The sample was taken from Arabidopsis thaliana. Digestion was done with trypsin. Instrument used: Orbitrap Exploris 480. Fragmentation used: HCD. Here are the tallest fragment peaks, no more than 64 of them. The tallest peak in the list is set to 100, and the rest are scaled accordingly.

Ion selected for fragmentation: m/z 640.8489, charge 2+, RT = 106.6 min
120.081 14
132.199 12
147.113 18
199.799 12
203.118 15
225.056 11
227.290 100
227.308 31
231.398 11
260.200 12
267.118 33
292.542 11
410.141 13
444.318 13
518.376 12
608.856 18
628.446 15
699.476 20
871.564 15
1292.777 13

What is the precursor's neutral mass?
M = (m/z − 1.00728) × 2 = 1279.683 Da.

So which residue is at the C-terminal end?
Lysine [K].

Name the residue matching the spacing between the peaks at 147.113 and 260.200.
They sit 113.087 apart, and that matches leucine or isoleucine (L/I) (residue mass 113.084).

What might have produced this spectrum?
* M[Oxidation]FDTAALAALLK - 0.99

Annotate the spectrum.
120.081 = immonium F; 147.113 = y1; 260.200 = y2; 267.118 = a2; 410.141 = b3; 444.318 = y4; 608.856 = prec-CH4SO++; 628.446 = y6; 699.476 = y7; 871.564 = y9

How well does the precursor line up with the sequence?
From the calculated m/z, 640.8496, an error of -1.1 ppm follows.